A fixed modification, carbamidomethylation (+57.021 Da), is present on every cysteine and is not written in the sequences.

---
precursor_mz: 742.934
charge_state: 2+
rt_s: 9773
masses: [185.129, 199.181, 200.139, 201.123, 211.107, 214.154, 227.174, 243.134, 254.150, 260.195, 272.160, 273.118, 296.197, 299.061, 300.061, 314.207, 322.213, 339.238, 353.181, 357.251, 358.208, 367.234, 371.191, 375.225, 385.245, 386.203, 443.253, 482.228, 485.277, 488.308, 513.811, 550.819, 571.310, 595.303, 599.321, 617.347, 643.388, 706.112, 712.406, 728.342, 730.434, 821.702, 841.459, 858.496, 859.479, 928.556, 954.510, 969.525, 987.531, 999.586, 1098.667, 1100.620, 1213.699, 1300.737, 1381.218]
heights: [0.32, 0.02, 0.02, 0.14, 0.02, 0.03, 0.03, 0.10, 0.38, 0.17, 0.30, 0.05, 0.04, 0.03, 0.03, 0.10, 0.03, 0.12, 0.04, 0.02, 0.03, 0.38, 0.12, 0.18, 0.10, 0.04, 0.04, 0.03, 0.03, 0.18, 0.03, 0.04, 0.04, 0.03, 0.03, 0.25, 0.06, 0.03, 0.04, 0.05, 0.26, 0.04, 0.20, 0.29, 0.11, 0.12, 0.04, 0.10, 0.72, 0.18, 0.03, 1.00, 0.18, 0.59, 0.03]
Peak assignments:
  1100.620 y9
  987.531 y8
  1300.737 y11
  367.234 b4-H2O
  254.150 b3-H2O
  185.129 b2
  272.160 b3
  858.496 y7
  730.434 y6
  617.347 y5
  841.459 y7-NH3
  488.308 y4
  375.225 y3
  1213.699 y10
  260.195 y2
  201.123 int IS
  371.191 int LQ(+0.98)Q
  969.525 y8-H2O
  385.245 b4
  314.207 int ISI
  243.134 int LQ(+0.98)
  296.197 int ISI-H2O
  550.819 y9++
  443.253 int SILQ(+0.98)
  227.174 int IL
  199.181 int IL-CO
  357.251 a4
Putative peptide: AISILQ(+0.98)QIELDLK [0.90]; or AISILQQ(+0.98)IELDLK [0.10]
Too few site-determining ions to place the modification firmly.
Formula: C67H117N15O22
Theoretical neutral mass: 1483.8498 Da
Share of listed intensity explained: 82%
Source protein: Eukaryotic initiation factor 4A-I (EIF4A1, P60842)
Location: 87-99
Organism: Homo sapiens

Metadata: Biological source: Homo sapiens. Sample conditions: run type: fraction series; material: cell lysate tryptic digest; method: 2D SCX-RP UHPLC-MS/MS, long gradients; fraction: SCX 20 mM salt step. Fragmentation: HCD.